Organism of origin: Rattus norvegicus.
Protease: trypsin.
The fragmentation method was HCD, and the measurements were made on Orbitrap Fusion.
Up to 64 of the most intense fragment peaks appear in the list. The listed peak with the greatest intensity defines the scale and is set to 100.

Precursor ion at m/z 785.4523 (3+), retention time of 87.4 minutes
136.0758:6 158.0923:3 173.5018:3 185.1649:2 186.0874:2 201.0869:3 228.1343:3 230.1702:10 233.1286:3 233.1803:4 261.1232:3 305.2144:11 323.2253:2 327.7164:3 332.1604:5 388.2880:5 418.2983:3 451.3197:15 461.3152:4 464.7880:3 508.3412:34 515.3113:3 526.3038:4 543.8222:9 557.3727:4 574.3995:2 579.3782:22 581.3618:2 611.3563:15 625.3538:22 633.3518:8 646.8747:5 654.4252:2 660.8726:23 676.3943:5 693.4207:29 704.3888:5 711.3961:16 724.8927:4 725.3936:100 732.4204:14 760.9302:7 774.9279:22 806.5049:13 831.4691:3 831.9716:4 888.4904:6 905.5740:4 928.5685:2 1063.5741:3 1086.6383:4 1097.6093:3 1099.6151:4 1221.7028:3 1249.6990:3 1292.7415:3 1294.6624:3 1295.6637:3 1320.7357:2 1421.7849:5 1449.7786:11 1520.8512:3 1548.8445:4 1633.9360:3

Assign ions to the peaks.
451.32 y1; 508.34 y2; 579.38 y3; 693.42 y4; 806.50 y5; 905.57 y6; 461.32 b1; 574.40 b2; 928.57 b5; 464.79 b5++; 515.31 b6++; 1086.64 b7; 543.82 b7++; 1249.70 b8; 625.35 b8++; 1320.74 b9; 660.87 b9++; 1449.78 b10; 725.39 b10++; 1548.84 b11; 774.93 b11++; 831.47 b12++; 888.49 b13++; 676.39 y4-NH3; 557.37 b2-NH3; 654.43 b3-NH3; 327.72 b3-NH3++; 1221.70 a8; 1292.74 a9; 1421.78 a10; 1520.85 a11; 158.09 int NA-CO; 186.09 int NA; 201.09 int AE; 228.13 int IN; 136.08 imm(Y); 305.21 whole tag; 831.97 b12++ isotope

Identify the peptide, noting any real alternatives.
(+304.21)-RLPWATGYAEVINAGK(+304.21)
Reliability: 0.99
Could also be: -

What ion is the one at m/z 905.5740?
The peak at m/z 905.5740 is y6: the last 6 residues (VINAGK), charge 1+.

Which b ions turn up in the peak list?
b1, b2, b5, b6, b7, b8, b9, b10, b11, b12 and b13.

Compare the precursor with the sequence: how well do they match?
Referenced to the computed m/z of 785.4541, the error is -2.2 ppm.